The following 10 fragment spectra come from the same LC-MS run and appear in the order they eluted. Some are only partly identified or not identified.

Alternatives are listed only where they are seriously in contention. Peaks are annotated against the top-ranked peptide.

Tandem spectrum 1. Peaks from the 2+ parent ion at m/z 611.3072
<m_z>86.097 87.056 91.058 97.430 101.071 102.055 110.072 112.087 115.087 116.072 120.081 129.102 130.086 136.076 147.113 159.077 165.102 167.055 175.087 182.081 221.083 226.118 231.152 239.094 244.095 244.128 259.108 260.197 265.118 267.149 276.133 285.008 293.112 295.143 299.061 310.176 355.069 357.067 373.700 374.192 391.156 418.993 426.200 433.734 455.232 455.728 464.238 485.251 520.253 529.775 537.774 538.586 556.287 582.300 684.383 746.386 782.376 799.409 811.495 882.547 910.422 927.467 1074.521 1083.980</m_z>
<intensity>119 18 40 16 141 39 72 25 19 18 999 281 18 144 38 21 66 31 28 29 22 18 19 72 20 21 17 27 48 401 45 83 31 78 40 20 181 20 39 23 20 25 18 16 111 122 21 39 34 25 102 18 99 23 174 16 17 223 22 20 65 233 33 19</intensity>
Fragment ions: 182.081 y(1) +Y, 485.251 y(3) +RF, 556.287 y(4) +A, 684.383 y(5) +K, 799.409 y(6) +D, 927.467 y(7) +Q, 464.238 y(7)(2+), 537.774 y(8)(2+) +F, 295.143 b(2) +FF, 782.376 y(6)-17, 455.232 y(7)-18(2+), 455.728 y(7)-17(2+), 267.149 a(2), 244.095 int. QD, 244.128 int. DK, 276.133 int. FQ, 101.071 Q immonium, 112.087 R-17 immonium, 120.081 F immonium, 136.076 Y immonium
Ranking:
1. FFQDKARFY | 99%
Modifications: none | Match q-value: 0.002 | Organism: Homo sapiens | Measured neutral mass: 1220.600 Da

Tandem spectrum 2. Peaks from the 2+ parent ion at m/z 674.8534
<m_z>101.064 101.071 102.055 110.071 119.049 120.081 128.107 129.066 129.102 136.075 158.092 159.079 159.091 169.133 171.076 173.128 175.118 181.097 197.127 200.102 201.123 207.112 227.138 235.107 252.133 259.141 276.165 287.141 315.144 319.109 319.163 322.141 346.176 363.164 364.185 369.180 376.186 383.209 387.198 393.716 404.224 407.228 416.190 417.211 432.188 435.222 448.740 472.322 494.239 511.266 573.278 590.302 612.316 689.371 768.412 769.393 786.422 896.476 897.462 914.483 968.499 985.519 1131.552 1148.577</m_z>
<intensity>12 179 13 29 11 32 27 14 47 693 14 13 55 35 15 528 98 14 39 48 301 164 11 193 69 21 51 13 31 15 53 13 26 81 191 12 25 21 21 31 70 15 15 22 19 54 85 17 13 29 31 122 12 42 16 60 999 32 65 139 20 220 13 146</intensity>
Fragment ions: 175.118 y(1) +R, 276.165 y(2) +T, 404.224 y(3) +Q, 590.302 y(4) +W, 689.371 y(5) +V, 786.422 y(6) +P, 393.716 y(6)(2+), 914.483 y(7) +Q, 985.519 y(8) +A, 1148.577 y(9) +Y, 201.123 b(2) +SI, 364.185 b(3) +Y, 435.222 b(4) +A, 158.092 y(1)-17, 259.141 y(2)-17, 387.198 y(3)-17, 573.278 y(4)-17, 768.412 y(6)-18, 769.393 y(6)-17, 896.476 y(7)-18, 897.462 y(7)-17, 448.740 y(7)-18(2+), 968.499 y(8)-17, 1131.552 y(9)-17, 346.176 b(3)-18, 417.211 b(4)-18, 173.128 a(2), 407.228 a(4), 169.133 int. PV-28, 197.127 int. PV, 200.102 int. AQ, 207.112 int. YA-28, 235.107 int. YA, 315.144 int. WQ, 363.164 int. YAQ, 383.209 int. PVW, 416.190 int. WQT, 511.266 int. QPVW, 612.316 int. PVWQT, 101.071 Q immonium, 136.075 Y immonium, 159.091 W immonium
Ranking:
1. SIYAQPVWQTR | 99%
Modifications: none | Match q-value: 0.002 | Organism: Homo sapiens | Measured neutral mass: 1347.692 Da

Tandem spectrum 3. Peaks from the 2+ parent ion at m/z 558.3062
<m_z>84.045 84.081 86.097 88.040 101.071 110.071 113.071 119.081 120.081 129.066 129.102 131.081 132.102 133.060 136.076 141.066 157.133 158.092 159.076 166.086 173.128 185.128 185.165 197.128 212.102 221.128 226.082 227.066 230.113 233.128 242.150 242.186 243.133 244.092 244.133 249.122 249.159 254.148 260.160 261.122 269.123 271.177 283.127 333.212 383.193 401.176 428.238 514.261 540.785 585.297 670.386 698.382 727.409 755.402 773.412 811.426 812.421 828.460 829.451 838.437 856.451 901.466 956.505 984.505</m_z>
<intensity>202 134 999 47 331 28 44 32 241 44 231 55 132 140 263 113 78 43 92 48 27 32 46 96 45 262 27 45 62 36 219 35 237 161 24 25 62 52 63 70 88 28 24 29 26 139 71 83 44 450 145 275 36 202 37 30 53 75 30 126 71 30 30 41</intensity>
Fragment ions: 132.102 y(1) +L, 260.160 y(2) +Q, 401.176 b(3) +RED, 514.261 b(4) +L, 585.297 b(5) +A, 698.382 b(6) +L, 755.402 b(7) +G, 856.451 b(8) +T, 984.505 b(9) +Q, 242.150 y(2)-18, 243.133 y(2)-17, 269.123 b(2)-17, 838.437 b(8)-18, 670.386 a(6), 727.409 a(7), 828.460 a(8), 131.081 int. GT-28, 141.066 int. GT-18, 157.133 int. LA-28, 159.076 int. GT, 185.128 int. LA, 212.102 int. TQ-18, 230.113 int. TQ, 84.045 E-18 immonium, 86.097 L/I immonium, 88.040 D immonium, 101.071 Q immonium
Ranking:
1. REDLALGTQL | 99%
Modifications: none | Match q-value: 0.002 | Organism: Homo sapiens | Measured neutral mass: 1114.598 Da

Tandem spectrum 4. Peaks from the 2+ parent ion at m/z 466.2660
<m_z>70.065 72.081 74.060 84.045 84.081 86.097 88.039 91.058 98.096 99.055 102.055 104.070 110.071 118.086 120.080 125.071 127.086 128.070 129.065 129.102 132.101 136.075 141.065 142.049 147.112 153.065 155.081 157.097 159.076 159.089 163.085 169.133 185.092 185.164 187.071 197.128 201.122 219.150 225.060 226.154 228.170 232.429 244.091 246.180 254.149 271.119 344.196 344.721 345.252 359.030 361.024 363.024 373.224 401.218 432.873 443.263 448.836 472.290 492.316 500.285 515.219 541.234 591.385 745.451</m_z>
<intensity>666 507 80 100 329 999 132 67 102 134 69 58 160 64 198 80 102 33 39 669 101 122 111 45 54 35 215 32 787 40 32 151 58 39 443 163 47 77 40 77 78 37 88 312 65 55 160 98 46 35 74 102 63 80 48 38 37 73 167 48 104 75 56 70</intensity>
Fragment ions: 118.086 y(1) +V, 246.180 y(2) +K, 345.252 y(3) +V, 492.316 y(4) +F, 591.385 y(5) +V, 344.721 y(6)(2+) +P, 745.451 y(7) +G, 187.071 b(2) +DA, 244.091 b(3) +G, 228.170 y(2)-18, 88.039 a(1), 159.076 a(2), 254.149 int. GPV, 344.196 int. PVF, 401.218 int. GPVF, 443.263 int. PVFV, 70.065 P immonium, 72.081 V immonium, 84.081 K-17 immonium, 120.080 F immonium
Ranking:
1. DAGPVFVKV | 99%
Modifications: none | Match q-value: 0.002 | Organism: Homo sapiens | Measured neutral mass: 930.517 Da

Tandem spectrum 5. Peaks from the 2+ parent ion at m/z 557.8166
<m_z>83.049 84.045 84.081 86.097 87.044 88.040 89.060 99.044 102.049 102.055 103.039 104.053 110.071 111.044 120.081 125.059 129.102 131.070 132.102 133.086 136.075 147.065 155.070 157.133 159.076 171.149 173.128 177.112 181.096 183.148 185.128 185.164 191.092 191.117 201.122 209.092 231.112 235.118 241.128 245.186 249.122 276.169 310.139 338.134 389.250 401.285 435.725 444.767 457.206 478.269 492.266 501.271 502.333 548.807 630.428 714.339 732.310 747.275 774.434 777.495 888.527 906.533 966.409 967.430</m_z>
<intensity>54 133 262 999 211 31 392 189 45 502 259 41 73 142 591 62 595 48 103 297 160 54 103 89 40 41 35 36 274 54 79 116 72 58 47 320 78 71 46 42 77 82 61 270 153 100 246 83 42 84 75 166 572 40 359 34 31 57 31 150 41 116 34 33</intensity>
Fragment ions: 132.102 y(1) +I, 245.186 y(2) +I, 401.285 y(3) +R, 502.333 y(4) +T, 630.428 y(5) +K, 777.495 y(6) +F, 389.250 y(6)(2+), 906.533 y(7) +E, 209.092 b(2) +(pyro)-QP, 338.134 b(3) +E, 714.339 b(6) +FKT, 435.725 b(7)(2+) +R, 492.266 b(8)(2+) +I, 888.527 y(7)-18, 444.767 y(7)-18(2+), 84.045 a(1), 181.096 a(2), 310.139 a(3), 548.807 precursor-18(2+), 276.169 int. FK, 84.081 K-17 immonium, 86.097 L/I immonium, 102.055 E immonium, 120.081 F immonium
Ranking:
1. (pyro)-QPEFKTRII | 99%
Modifications: cyclisation to pyroglutamate on the N-terminus | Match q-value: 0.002 | Organism: Homo sapiens | Measured neutral mass: 1113.619 Da

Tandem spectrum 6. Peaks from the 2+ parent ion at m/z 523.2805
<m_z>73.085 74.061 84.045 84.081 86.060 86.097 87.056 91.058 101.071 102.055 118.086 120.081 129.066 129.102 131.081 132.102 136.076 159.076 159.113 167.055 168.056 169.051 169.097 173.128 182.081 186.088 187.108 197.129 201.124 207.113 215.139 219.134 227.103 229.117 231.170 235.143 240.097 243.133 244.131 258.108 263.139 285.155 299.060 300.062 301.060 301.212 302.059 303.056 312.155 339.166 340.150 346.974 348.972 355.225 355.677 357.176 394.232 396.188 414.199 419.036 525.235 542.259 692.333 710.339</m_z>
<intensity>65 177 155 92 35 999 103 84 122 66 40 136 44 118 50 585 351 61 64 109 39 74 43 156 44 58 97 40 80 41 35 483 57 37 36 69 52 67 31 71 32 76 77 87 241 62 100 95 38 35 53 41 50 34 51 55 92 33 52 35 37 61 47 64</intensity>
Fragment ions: 132.102 y(1) +L, 219.134 y(2) +S, 258.108 b(2) +QE, 357.176 b(3) +V, 414.199 b(4) +G, 542.259 b(5) +Q, 201.124 y(2)-18, 240.097 b(2)-18, 339.166 b(3)-18, 340.150 b(3)-17, 396.188 b(4)-18, 525.235 b(5)-17, 710.339 b(7)-18, 101.071 a(1), 159.113 int. VS-28, 169.097 int. VS-18, 186.088 int. GQ, 187.108 int. VS, 229.117 int. EV, 285.155 int. VGQ, 84.045 E-18 immonium, 86.097 L/I immonium, 102.055 E immonium
Ranking:
1. QEVGQVSVSL | 99%
Modifications: none | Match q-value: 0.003 | Organism: Homo sapiens | Measured neutral mass: 1044.546 Da

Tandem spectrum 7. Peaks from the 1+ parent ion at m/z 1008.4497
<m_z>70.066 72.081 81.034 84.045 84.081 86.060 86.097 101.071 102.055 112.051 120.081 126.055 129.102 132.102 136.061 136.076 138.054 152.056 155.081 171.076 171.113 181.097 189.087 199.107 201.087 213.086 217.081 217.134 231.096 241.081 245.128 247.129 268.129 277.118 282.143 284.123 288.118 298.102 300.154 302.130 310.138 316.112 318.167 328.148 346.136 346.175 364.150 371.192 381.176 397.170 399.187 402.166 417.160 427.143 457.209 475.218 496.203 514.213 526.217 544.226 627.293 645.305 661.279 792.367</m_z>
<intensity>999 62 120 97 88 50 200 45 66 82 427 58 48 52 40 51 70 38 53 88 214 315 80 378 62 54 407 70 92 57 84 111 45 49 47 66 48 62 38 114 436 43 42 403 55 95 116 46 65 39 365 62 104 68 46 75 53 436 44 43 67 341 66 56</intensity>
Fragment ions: 132.102 y(1) +L, 247.129 y(2) +D, 318.167 y(3) +A, 645.305 y(6) +PTE, 217.081 b(2) +SE, 364.150 b(3) +F, 300.154 y(3)-18, 627.293 y(6)-18, 189.087 a(2), 298.102 int. EAD-18, 310.138 int. PTE-18, 316.112 int. EAD, 328.148 int. PTE, 346.175 int. FPT, 399.187 int. PTEA, 417.160 int. TEAD, 475.218 int. EFPT, 514.213 int. PTEAD, 70.066 P immonium, 84.045 E-18 immonium, 86.097 L/I immonium, 102.055 E immonium, 120.081 F immonium
Ranking:
1. SEFPTEADL | 99%
Modifications: none | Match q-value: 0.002 | Organism: Homo sapiens | Measured neutral mass: 1007.442 Da

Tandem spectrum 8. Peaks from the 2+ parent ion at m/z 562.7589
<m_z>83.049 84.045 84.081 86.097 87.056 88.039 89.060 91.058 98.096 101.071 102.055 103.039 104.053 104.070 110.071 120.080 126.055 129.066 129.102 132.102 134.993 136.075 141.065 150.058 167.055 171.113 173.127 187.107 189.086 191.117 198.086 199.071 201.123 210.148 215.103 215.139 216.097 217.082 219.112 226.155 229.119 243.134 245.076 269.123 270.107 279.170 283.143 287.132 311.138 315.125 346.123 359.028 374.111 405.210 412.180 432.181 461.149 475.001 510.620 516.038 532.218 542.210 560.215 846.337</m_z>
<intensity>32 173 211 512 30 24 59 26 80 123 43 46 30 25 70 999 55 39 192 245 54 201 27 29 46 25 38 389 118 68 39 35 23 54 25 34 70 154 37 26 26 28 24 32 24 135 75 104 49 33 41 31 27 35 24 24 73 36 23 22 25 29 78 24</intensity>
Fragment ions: 132.102 y(1) +L, 279.170 y(2) +F, 217.082 b(2) +SE, 346.123 b(3) +E, 461.149 b(4) +D, 560.215 b(5) +V, 846.337 b(8) +SQA, 199.071 b(2)-18, 542.210 b(5)-18, 189.086 a(2), 187.107 int. VS, 191.117 int. AF-28, 198.086 int. SQ-18, 215.103 int. DV, 216.097 int. SQ, 219.112 int. AF, 245.076 int. ED, 269.123 int. SQA-18, 287.132 int. SQA, 84.045 E-18 immonium, 86.097 L/I immonium, 88.039 D immonium, 101.071 Q immonium, 102.055 E immonium, 120.080 F immonium
Ranking:
1. SEEDVSQAFL | 99%
Modifications: none | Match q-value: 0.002 | Organism: Homo sapiens | Measured neutral mass: 1123.503 Da

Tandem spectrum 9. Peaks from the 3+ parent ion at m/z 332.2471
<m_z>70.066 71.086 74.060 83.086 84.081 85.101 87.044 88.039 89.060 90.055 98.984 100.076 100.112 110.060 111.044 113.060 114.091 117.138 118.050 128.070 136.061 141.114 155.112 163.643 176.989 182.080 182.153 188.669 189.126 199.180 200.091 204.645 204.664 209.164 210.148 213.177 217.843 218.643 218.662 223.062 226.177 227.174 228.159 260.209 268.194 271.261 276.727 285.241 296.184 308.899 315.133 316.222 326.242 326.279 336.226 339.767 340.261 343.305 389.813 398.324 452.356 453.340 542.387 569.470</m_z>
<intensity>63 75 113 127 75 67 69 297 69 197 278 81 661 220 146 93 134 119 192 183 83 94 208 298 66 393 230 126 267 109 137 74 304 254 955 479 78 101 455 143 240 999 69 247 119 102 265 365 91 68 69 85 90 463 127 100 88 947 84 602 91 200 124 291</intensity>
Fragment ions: 90.055 y(1) +A, 316.222 y(3) +LL, 542.387 y(5) +LL, 227.174 b(2) +LL, 340.261 b(3) +L, 453.340 b(4) +L, 209.164 b(2)-18, 199.180 a(2), 326.242 precursor-18(3+)
Ranking:
1. LLLLLLLLA | 60%
2. ILLLLLIIA | 20%
3. ILILLLLLA | 5%
4. ILLLIILLA | 5%
Measured neutral mass: 993.719 Da

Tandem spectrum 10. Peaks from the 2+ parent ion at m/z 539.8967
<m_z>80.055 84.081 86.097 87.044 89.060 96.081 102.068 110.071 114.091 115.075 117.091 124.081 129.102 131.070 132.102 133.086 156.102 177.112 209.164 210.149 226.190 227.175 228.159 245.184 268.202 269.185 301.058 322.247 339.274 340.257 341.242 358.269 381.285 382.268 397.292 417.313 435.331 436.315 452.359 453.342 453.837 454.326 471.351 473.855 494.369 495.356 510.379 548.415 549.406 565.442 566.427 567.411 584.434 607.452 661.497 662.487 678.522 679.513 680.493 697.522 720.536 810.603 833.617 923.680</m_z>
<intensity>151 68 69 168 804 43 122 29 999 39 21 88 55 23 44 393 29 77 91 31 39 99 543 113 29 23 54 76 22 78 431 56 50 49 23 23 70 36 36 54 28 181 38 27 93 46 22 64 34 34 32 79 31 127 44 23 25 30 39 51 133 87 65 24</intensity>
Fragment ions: 132.102 y(1) +L, 245.184 y(2) +L, 358.269 y(3) +L, 471.351 y(4) +L, 584.434 y(5) +L, 697.522 y(6) +L, 810.603 y(7) +L, 923.680 y(8) +L, 156.102 b(1) +(ac)-L, 269.185 b(2) +L, 382.268 b(3) +L, 495.356 b(4) +L, 114.091 y(1)-18, 227.175 y(2)-18, 340.257 y(3)-18, 453.342 y(4)-18, 86.097 L/I immonium
Ranking:
1. (ac)-LLLLLLLLL | 30%
2. (ac)-IILLLLLII | 10%
3. (ac)-LLILILLLL | 5%
4. (ac)-LILILLLLL | 5%
Measured neutral mass: 1077.779 Da

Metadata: Source species: Homo sapiens. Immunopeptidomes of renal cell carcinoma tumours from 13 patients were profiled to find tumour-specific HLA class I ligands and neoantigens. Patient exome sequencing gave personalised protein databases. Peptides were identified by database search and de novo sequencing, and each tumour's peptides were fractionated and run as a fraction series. Conditions of this sample: material: kidney tumour tissue; clinical group: renal cell carcinoma; extract: HLA class I immunopeptides (W6/32 immunoprecipitation); fraction: 3. The experiment did not involve protease digestion of the sample. The mass spectrometer was Q Exactive HF.